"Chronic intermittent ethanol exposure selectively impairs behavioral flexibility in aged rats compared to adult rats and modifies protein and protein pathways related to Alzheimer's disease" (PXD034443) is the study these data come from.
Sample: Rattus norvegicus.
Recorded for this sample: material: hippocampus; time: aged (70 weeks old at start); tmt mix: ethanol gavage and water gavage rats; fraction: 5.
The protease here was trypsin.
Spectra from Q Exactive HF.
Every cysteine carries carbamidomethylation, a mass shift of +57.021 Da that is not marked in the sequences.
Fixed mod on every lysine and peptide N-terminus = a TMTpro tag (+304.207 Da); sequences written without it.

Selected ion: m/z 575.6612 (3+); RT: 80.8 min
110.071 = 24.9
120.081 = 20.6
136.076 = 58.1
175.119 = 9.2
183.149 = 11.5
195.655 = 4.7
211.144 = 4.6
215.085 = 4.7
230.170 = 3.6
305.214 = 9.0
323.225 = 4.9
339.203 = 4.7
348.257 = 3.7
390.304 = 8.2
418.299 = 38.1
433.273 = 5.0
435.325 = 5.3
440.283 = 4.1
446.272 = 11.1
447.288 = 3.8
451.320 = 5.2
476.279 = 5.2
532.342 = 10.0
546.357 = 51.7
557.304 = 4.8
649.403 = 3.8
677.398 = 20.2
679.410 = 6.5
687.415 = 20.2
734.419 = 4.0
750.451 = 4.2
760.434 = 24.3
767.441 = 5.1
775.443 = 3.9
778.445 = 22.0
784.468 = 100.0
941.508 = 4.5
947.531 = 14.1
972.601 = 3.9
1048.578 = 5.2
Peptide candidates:
1. IQMTYPLQGLTR [0.99]
PTMs: only the fixed ones; Formula: C71[13C]7H130N18[15N]2O21S; Monoisotopic mass: 1723.9616 Da; Share of listed intensity explained: 78%; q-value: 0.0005; Peptide ends: one end was not made by the enzyme
Peak labels:
136.076	imm(Y)
175.119	y1
183.149	int. PL-CO
211.144	int. PL
305.214	whole tag
339.203	int. PLQ
390.304	a1
418.299	b1
446.272	y4
546.357	b2
557.304	y5-NH3
649.403	a3
677.398	b3
687.415	y6
750.451	a4
760.434	b4-H2O
767.441	y7-NH3
778.445	b4
784.468	y7
941.508	b5
947.531	y8
1048.578	y9